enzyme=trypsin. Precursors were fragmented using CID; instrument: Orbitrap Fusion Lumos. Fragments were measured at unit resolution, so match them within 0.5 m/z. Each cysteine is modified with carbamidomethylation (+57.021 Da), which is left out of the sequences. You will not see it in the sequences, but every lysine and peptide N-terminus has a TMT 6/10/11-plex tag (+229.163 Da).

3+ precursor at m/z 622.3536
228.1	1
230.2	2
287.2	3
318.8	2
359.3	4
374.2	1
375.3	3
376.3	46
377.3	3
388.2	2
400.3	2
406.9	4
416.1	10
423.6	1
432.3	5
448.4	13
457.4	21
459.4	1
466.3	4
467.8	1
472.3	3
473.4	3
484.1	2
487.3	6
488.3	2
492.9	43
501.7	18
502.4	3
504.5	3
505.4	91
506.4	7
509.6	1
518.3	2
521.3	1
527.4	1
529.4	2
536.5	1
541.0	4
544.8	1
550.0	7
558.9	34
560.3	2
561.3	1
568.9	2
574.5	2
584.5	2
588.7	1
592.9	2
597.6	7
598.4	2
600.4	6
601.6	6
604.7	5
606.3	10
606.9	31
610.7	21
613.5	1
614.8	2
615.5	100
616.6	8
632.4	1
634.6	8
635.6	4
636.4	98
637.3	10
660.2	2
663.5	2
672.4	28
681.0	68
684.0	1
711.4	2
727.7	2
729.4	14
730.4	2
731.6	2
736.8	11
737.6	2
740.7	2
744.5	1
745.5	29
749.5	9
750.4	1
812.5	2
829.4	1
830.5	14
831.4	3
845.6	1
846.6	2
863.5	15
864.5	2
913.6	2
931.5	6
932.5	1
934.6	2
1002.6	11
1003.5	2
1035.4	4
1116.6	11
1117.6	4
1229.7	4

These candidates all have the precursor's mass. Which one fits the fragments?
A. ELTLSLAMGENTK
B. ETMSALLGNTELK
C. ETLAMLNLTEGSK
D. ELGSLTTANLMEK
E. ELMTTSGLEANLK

D, peptide ELGSLTTANLMEK. Matched b and y ions per candidate: 3 for A, 7 for B, 7 for C, 23 for D and 4 for E.

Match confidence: confident
Annotated peaks: b10++ at 615.5; y3 at 636.4; y2 at 505.4; b11++ at 681.0; y1 at 376.3; b8-H2O++ at 492.9; b9++ at 558.9; b12++ at 745.5; b7-H2O++ at 457.4; b8++ at 501.7; y5 at 863.5; b6 at 830.5; b5 at 729.4; b8 at 1002.6; b9 at 1116.6; y3 13C at 637.3; b6++ at 416.1; b10-H2O++ at 606.3; y4 at 749.5; b9-H2O++ at 550.0; y2 13C at 506.4; y2-H2O at 487.3; b7 at 931.5; y5++ at 432.3; b7++ at 466.3; b10 at 1229.7; b6-H2O++ at 406.9; b9 13C at 1117.6; y4++ at 375.3; b6 13C at 831.4; b2 at 472.3; y1 13C at 377.3; b6-H2O at 812.5; b5 13C at 730.4; b8 13C at 1003.5; y3++ at 318.8; y5 13C at 864.5; y4 13C at 750.4; b7 13C at 932.5